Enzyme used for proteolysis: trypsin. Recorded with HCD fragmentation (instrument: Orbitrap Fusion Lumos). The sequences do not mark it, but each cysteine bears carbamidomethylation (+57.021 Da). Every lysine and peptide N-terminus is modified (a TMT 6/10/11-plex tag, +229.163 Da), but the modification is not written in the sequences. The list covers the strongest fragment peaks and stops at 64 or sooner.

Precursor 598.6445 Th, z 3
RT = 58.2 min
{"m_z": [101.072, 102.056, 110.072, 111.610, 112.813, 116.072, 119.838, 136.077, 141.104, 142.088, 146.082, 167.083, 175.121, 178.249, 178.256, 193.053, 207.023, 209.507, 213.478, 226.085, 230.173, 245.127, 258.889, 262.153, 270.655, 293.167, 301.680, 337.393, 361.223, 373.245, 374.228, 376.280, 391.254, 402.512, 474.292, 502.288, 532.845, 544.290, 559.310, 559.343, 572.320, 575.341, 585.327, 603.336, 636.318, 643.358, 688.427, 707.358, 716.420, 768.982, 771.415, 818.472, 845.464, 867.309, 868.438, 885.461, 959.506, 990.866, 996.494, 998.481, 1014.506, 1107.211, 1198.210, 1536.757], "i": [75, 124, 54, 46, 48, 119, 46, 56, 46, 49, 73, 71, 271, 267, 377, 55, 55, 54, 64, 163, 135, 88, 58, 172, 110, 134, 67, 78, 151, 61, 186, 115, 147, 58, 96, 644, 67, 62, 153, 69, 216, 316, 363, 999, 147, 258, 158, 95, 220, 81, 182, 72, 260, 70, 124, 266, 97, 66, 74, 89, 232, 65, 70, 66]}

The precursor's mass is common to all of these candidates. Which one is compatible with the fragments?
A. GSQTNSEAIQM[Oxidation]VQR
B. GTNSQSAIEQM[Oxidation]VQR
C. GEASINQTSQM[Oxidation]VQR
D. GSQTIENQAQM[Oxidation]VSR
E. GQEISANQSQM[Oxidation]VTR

Candidate D.

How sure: 99%
Matched peaks: immonium Q = 101.072, immonium E = 102.056, y1 = 175.121, intact tag = 230.173, y2-NH3 = 245.127, y2 = 262.153, y3 = 361.223, b2 = 374.228, a3 = 474.292, b3 = 502.288, y5-CH4SO = 572.320, a4 = 575.341, b4-H2O = 585.327, b4 = 603.336, y5 = 636.318, y6-CH4SO = 643.358, a5 = 688.427, y6 = 707.358, b5 = 716.420, y7-CH4SO = 771.415, b6 = 845.464, y8-CH4SO = 885.461, b7 = 959.506, y9-CH4SO = 1014.506